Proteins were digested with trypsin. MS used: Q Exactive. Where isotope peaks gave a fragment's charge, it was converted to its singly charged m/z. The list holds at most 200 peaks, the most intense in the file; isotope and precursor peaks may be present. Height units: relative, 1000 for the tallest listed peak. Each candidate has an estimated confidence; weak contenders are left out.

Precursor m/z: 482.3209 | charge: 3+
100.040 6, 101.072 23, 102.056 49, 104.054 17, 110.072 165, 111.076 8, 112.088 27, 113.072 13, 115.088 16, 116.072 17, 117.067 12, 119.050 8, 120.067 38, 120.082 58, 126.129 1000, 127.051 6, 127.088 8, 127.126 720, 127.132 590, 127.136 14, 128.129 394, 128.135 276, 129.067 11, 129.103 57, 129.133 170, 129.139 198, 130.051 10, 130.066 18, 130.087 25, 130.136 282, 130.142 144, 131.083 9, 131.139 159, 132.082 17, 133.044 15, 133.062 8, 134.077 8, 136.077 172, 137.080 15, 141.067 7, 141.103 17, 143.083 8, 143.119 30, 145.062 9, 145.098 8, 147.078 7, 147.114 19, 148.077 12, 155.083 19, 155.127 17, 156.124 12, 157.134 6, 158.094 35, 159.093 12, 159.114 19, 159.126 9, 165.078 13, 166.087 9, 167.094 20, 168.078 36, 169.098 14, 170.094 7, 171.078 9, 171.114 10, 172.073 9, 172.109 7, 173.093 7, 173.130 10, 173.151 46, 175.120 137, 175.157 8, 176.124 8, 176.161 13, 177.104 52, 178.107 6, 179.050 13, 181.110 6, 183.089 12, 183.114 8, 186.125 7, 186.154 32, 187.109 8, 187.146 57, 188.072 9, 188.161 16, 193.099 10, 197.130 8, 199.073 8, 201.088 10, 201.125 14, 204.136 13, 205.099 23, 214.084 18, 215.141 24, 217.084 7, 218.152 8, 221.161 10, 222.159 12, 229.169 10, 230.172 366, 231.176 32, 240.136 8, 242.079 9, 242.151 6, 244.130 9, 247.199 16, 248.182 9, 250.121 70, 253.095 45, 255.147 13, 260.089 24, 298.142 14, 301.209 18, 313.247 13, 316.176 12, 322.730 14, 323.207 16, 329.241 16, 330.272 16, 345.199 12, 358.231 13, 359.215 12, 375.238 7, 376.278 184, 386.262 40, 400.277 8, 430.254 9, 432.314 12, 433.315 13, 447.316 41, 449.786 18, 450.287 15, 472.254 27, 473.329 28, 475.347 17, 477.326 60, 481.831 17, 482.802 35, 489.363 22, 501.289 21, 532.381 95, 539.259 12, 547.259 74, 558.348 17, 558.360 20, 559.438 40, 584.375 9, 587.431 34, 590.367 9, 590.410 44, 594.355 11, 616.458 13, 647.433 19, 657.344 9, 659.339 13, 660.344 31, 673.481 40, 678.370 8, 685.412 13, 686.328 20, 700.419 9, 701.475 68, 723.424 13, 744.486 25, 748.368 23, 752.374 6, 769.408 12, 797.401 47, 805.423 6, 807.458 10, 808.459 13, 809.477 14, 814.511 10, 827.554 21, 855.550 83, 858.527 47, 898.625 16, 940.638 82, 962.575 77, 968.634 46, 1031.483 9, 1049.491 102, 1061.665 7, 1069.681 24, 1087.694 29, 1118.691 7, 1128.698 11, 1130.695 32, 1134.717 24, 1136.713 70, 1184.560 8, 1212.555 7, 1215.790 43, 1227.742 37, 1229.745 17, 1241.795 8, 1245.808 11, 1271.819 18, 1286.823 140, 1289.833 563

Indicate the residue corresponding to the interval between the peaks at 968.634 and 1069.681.
It works out to 101.047, which fits threonine (T) (residue mass 101.048).

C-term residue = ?
Lysine (K)

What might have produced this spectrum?
(+229.16)-K(+229.16)GGPGITK(+229.16) (99%)

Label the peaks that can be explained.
[(126.129, "reporter"), (127.126, "reporter"), (127.132, "reporter"), (128.129, "reporter"), (230.172, "cleaved tag"), (130.136, "reporter"), (128.135, "reporter"), (129.139, "reporter"), (376.278, "y1"), (129.133, "reporter"), (131.139, "reporter"), (130.142, "reporter"), (855.550, "b5"), (940.638, "a6"), (701.475, "b3"), (477.326, "y2"), (858.527, "y7"), (968.634, "b6"), (590.410, "y3"), (559.438, "a1"), (673.481, "a3"), (587.431, "b1"), (231.176, "cleaved tag isotope"), (744.486, "y5"), (1069.681, "b7"), (827.554, "a5"), (647.433, "y4"), (127.136, "reporter"), (322.730, "b2(2+)"), (616.458, "a2")]

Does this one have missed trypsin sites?
Yes, 1: after K1.

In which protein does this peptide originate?
Urease accessory protein UreG (ureG, Q0KCP3), residues 141 to 148.

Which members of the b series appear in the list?
b1, b2, b3, b5, b6 and b7.

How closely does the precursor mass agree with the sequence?
The theoretical m/z is 482.3200, which gives an error of +1.9 ppm.